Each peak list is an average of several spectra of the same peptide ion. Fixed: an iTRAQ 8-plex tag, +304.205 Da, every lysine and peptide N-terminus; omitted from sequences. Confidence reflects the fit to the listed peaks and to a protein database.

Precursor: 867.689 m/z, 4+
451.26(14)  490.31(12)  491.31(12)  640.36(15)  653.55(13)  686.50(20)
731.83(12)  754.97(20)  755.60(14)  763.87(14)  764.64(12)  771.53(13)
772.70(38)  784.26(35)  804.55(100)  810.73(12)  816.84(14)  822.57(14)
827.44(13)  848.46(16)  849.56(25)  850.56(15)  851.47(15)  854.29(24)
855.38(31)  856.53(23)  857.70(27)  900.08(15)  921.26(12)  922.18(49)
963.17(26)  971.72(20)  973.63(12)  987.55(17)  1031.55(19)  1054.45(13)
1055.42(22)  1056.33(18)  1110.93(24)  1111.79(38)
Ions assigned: y1 451.26, y5 987.55, y9²⁺ 686.50, y11²⁺ 772.70, y13²⁺ 922.18, y14²⁺ 971.72, b12-H2O²⁺ 804.55
Best match: TFNEALDTTQTVIWN[Deamidated]GPMGVFEMEK
Assignment confidence: more likely than not
Could also be: TFN[Deamidated]EALDTTQTVIWNGPMGVFEMEK [less likely]; TFNEALDTTQ[Deamidated]TVIWNGPMGVFEMEK [less likely]
These differ only in where the modification sits.
Protein: Phosphoglycerate kinase 1, chloroplastic (PGK1, Q9LD57) | Location: 382-406 | Protein's organism: Arabidopsis thaliana

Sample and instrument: The material is from Arabidopsis thaliana. For these spectra the fragmentation method was CID. The fragment scans are low resolution (about ±0.5 m/z).